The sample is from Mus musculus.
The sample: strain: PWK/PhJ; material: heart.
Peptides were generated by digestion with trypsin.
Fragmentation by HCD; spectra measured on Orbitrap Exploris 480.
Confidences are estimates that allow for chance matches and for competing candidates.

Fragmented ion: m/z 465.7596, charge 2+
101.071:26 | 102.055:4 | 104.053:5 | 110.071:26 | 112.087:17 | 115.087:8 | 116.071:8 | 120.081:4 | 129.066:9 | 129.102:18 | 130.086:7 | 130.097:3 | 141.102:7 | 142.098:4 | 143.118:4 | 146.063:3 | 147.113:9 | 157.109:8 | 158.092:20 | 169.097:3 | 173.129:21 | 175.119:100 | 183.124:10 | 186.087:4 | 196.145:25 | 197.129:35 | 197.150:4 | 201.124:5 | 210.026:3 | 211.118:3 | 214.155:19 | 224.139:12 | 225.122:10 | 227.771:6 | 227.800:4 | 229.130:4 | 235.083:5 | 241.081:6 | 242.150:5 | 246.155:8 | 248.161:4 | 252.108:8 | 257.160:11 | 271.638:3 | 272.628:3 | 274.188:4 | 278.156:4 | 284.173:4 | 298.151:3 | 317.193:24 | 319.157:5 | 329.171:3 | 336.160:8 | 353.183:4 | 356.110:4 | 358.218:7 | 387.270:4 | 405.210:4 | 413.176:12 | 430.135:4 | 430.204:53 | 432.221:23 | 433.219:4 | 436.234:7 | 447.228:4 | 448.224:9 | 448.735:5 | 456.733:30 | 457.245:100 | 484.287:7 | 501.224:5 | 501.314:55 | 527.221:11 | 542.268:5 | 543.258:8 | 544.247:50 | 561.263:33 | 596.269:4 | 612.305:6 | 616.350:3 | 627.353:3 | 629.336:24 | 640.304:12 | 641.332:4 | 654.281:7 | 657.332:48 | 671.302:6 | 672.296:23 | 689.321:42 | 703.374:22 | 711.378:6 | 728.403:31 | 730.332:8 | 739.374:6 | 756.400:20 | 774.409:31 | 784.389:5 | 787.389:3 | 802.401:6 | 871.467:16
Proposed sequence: RASDNLVR
Chance of being right: 99%
Molecular formula: C37H67N15O13
Precursor mass error: +0.4 ppm
Bonds covered: 6 of 7
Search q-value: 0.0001
Source protein: Talin 2 (Tln2, A0A1L1SQ51)
Position in protein: 2468-2475
Species: Mus musculus
Observed mass: 929.505 Da
Order not fixed by the main ion series: S3-D4
Peaks accounted for: 112.087 immonium R-NH3, 157.109 y_1-H2O+, 158.092 y_1-NH3+, 175.119 y_1+, 211.118 b_2-NH3+, 257.160 y_2-NH3+, 272.628 b_5++, 274.188 y_2+, 298.151 b_3-NH3+, 329.171 b_6++, 387.270 y_3+, 413.176 b_4-NH3+, 430.204 b_4+, 457.245 prec-NH3++, 484.287 y_4-NH3+, 501.314 y_4+, 527.221 b_5-NH3+, 544.247 b_5+, 629.336 a_6+, 640.304 b_6-NH3+, 657.332 b_6+, 703.374 y_6+, 728.403 a_7+, 739.374 b_7-NH3+, 756.400 b_7+, 774.409 y_7+
Probably co-isolated: QLQEDAAR, 2+, precursor 465.74. Ions: 242.150 b_2+, 246.155 y_2+, 317.193 y_3+, 432.221 y_4+, 561.263 y_5+, 689.321 y_6+, 802.401 y_7+